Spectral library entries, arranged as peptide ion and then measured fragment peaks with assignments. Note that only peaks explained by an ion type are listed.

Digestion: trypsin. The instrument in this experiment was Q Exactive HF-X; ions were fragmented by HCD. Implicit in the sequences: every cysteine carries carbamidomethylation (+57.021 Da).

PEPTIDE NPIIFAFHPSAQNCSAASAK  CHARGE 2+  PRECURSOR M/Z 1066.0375
120.083 <6> <immonium F>
129.104 <6> <y1-H2O>
147.115 <9> <y1>
183.152 <4> <int PI-CO>
184.110 <4> <a2>
211.146 <6> <int PI>
212.106 <18> <b2>
218.153 <9> <y2>
297.196 <7> <a3>
305.186 <21> <y3>
307.180 <11> <b3-H2O>
308.163 <13> <b3-NH3>
324.232 <6> <int PII>
325.191 <71> <b3>
376.225 <15> <y4>
410.283 <4> <a4>
421.250 <10> <b4-NH3>
438.277 <37> <b4>
447.264 <6> <y5>
534.291 <7> <y6>
568.321 <10> <b5-NH3>
585.348 <16> <b5>
639.359 <11> <b6-NH3>
656.387 <30> <b6>
664.815 <4> <y13++>
694.331 <5> <y7>
775.459 <5> <a7>
786.430 <10> <b7-NH3>
803.455 <18> <b7>
808.374 <7> <y8>
847.401 <7> <y16++>
847.899 <9> <y16++ isotope>
903.947 <11> <y17++>
912.521 <12> <a8>
940.517 <34> <b8>
960.496 <5> <y18++>
1007.471 <4> <y10>
1009.009 <6> <y19++>
1009.514 <9> <y19++ isotope>
1057.031 <11> <prec-H2O++>
1057.529 <28> <prec-NH3++>
1094.504 <10> <y11>
1173.555 <4> <y12-H2O>
1174.542 <5> <y12-NH3>
1191.557 <100> <y12>
1310.609 <4> <y13-H2O>
1311.611 <5> <y13-H2O isotope>
1328.619 <34> <y13>
1475.690 <18> <y14>
1546.732 <14> <y15>
1693.803 <17> <y16>
1806.882 <6> <y17>
Confidence: 0.99